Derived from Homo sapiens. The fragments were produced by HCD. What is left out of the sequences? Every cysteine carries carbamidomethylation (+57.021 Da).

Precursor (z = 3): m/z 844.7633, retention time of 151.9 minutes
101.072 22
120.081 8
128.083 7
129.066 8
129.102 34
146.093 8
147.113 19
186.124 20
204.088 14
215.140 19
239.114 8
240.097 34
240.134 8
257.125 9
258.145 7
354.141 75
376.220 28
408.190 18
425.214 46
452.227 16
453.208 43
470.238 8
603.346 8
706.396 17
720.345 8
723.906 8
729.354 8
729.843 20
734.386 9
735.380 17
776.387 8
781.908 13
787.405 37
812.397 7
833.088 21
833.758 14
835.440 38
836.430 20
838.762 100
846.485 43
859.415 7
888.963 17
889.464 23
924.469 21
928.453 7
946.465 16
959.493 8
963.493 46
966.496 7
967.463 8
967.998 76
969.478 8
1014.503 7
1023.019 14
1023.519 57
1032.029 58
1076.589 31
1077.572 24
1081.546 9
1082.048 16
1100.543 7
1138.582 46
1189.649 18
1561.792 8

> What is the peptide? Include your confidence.
QQNVQSASQDEKLLQTMNLTQK
Reliability: 0.99

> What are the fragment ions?
precursor-H2O+++ 838.762; y17++ 967.998; b3-NH3+ 354.141; y18++ 1032.029; y18-NH3++ 1023.519; y20++ 1138.582; y8+ 963.493; b4-NH3+ 453.208; y7+ 835.440; y1-H2O+ 129.102; b2-NH3+ 240.097; y9+ 1076.589; y3+ 376.220; y15++ isotope 889.464; a1+ 101.072; y16++ 924.469; y14-H2O++ 836.430; y1+ 147.113; int LT 215.140; y10+ 1189.649; y15++ 888.963; y8-NH3+ 946.465; b4-H2O+ 452.227; y18-H2O++ 1023.019; b2+ 257.125; y6+ 734.386; b14-H2O++ 776.387; b2-H2O+ 239.114; y12++ 723.906; y5+ 603.346; b13-NH3++ 720.345; b4+ 470.238; y17-NH3++ 959.493; y2-NH3+ 258.145

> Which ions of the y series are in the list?
y1, y3, y5, y6, y7, y8, y9, y10, y12, y15, y16, y17, y18 and y20.

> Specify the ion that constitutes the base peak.
The peak at m/z 838.762 is precursor-H2O+++: the whole peptide after loss of water.

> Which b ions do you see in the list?
b2 and b4.